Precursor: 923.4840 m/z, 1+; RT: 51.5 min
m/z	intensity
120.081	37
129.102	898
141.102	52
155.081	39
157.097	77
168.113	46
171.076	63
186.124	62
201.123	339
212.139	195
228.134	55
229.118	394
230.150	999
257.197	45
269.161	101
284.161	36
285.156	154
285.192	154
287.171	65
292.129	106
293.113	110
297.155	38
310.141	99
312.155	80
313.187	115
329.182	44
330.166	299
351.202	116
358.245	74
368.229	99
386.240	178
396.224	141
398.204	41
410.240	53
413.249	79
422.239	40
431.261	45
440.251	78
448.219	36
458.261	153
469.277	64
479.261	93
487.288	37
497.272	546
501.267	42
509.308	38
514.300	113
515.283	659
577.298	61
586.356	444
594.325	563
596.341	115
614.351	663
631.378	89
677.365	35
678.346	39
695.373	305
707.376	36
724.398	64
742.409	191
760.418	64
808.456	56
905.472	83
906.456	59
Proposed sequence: DITKGVQY [almost certain]
Calculated monoisotopic mass: 922.4760 Da
Error: +0.8 ppm
Intensity explained: 82%
Protein match: Elongation factor 2 (EEF2, P13639)
Position in protein: 664-671
Taxon: Homo sapiens
Neutral mass: 922.477 Da
Fragment annotation:
230.150  TK internal
129.102  GV-CO internal
614.351  b6
515.283  b5
594.325  y5
497.272  b5-H2O
586.356  a6
229.118  b2
201.123  a2
695.373  y6
330.166  b3
212.139  TK-H2O internal
742.409  b7
386.240  TKGV internal
285.156  GVQ internal
285.192  KGV internal
458.261  b4
596.341  b6-H2O
292.129  y2-H2O
269.161  TKG-H2O internal
310.141  y2
905.472  prec-H2O
413.249  KGVQ internal
440.251  b4-H2O
157.097  GV internal
287.171  TKG internal
724.398  b7-H2O
186.124  KG internal
577.298  y5-NH3
906.456  prec-NH3
808.456  y7
228.134  VQ internal
678.346  y6-NH3
487.288  a5
448.219  y4-H2O
677.365  y6-H2O

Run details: Sampled organism(s): Homo sapiens. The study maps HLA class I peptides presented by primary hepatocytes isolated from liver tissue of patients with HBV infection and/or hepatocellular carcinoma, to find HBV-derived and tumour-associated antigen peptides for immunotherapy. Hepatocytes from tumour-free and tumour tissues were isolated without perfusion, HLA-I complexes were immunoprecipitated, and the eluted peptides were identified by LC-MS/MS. Experimental condition: extract: HLA-I bound peptides (immunoprecipitation). Digestion: none; peptides measured without protease treatment. The spectra come from Orbitrap Fusion Lumos, and fragmentation was by HCD.